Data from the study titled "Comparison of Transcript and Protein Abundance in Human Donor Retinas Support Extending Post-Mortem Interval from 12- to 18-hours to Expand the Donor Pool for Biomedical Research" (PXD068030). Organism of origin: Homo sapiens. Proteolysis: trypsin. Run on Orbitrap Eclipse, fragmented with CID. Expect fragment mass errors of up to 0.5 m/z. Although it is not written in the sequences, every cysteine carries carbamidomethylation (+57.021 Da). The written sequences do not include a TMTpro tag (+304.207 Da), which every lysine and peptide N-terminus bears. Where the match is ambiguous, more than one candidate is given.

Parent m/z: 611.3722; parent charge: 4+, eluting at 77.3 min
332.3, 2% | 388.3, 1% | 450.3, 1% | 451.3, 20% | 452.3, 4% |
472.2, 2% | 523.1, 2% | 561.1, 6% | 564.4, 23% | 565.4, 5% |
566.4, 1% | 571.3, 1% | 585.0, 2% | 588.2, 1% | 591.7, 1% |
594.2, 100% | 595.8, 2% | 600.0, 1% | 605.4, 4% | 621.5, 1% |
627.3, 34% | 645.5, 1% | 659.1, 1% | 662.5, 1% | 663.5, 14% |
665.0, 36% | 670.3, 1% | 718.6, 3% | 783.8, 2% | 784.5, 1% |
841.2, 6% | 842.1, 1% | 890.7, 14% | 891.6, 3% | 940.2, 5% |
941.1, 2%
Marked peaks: y1 (451.3), y1 isotope (452.3), y2 (564.4), y2 isotope (565.4), y10 3+ or b10 3+ (594.2), b5 2+ (605.4), y3 (663.5), b7 2+ (718.6), b8 2+ (783.8), b9 2+ (841.2), b10 2+ (890.7), b11 2+ (940.2)
Candidate: ILMDKPEMNVVLK, probability 99%
Monoisotopic mass: 2441.4571 Da
Intensity explained: 65%
Protein: Puromycin-sensitive aminopeptidase (NPEPPS, P55786)
Observed mass: 2441.460 Da